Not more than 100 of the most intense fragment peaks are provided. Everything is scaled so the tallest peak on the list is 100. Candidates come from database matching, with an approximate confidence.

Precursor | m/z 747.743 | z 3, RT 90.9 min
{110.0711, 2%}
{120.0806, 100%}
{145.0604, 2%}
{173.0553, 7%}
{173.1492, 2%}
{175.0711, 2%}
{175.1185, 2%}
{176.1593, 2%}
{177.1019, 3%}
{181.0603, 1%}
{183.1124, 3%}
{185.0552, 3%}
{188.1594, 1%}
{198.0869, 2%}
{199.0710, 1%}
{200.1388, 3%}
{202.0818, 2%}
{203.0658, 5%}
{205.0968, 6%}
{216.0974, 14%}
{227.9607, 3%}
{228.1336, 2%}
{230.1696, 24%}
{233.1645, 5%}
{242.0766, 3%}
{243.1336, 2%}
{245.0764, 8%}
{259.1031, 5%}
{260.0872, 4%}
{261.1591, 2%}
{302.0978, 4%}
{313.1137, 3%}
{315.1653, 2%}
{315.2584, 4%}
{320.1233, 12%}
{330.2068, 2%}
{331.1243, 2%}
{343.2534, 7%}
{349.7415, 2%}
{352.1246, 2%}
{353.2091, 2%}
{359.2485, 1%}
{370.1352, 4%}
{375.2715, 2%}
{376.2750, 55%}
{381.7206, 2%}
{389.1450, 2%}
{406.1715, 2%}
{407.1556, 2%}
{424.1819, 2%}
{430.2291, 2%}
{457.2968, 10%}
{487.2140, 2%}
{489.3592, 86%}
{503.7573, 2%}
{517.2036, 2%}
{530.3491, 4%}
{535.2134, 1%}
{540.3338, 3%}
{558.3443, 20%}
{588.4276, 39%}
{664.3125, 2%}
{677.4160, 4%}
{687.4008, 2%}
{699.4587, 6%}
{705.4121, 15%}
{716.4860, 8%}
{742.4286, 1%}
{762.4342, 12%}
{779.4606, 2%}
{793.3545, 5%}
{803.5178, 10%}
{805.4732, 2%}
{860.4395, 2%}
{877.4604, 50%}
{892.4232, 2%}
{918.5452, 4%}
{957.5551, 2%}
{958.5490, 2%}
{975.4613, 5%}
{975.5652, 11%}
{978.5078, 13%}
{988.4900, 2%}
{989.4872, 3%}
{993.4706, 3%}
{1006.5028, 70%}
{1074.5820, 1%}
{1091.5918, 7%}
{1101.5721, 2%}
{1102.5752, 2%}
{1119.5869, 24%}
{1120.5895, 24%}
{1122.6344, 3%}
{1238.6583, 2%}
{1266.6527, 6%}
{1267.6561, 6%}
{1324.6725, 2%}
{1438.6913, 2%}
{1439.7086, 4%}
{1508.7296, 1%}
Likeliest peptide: [TMT6plex]-LNTFGDELFGDSQVLK[TMT6plex]
Match confidence: 0.99
PTMs: a TMT 6/10/11-plex tag on the N-terminus and a TMT 6/10/11-plex tag on K16; Elemental formula: C96[13C]8H163N21[15N]2O31; Cleavages seen: 15 of 15; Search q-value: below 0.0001; From protein: Laminin subunit gamma-1 (LanB2, P15215); Protein positions: 269-284; Precursor neutral mass: 2240.207 Da; Residues whose order the peaks leave open: none
Matched peaks:
y1 +K[TMT6plex]: 376.2750
y2 +L: 489.3592
y3 +V: 588.4276
y4 +Q: 716.4860
y5 +S: 803.5178
y6 +D: 918.5452
y7 +G: 975.5652
y8 +F: 1122.6344
b1 +[TMT6plex]-L: 343.2534
b2 +N: 457.2968
b3 +T: 558.3443
b4 +F: 705.4121
b5 +G: 762.4342
b6 +D: 877.4604
b7 +E: 1006.5028
b8 +L: 1119.5869
b9 +F: 1266.6527
b11 +GD: 1438.6913
y1-17: 359.2485
y4-17: 699.4587
y7-18: 957.5551
b3-18: 540.3338
b4-18: 687.4008
b6-17: 860.4395
b7-18: 988.4900
b8-18: 1101.5721
a1: 315.2584
a3: 530.3491
a4: 677.4160
a7: 978.5078
a8: 1091.5918
a9: 1238.6583
internal-GD-28: 145.0604
internal-GD: 173.0553
internal-DS-28: 175.0711
internal-FG-28: 177.1019
internal-DS-18: 185.0552
internal-NT-18: 198.0869
internal-QV-28: 200.1388
internal-DS: 203.0658
internal-FG: 205.0968
internal-NT: 216.0974
internal-QV: 228.1336
internal-LF-28: 233.1645
internal-GDS-18: 242.0766
internal-EL: 243.1336
internal-DE: 245.0764
internal-GDS: 260.0872
internal-LF: 261.1591
internal-GDE: 302.0978
internal-DSQ-18: 313.1137
internal-SQV: 315.1653
internal-FGD: 320.1233
internal-DSQ: 331.1243
internal-FGDS: 407.1556
imm(F): 120.0806
cleaved tag: 230.1696
b8-18+i: 1102.5752
b8+i: 1120.5895
b9+i: 1267.6561

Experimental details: The origin of the sample is Drosophila melanogaster. Digestion protease: trypsin. The mass spectrometer used was Orbitrap Fusion, with HCD as the fragmentation method.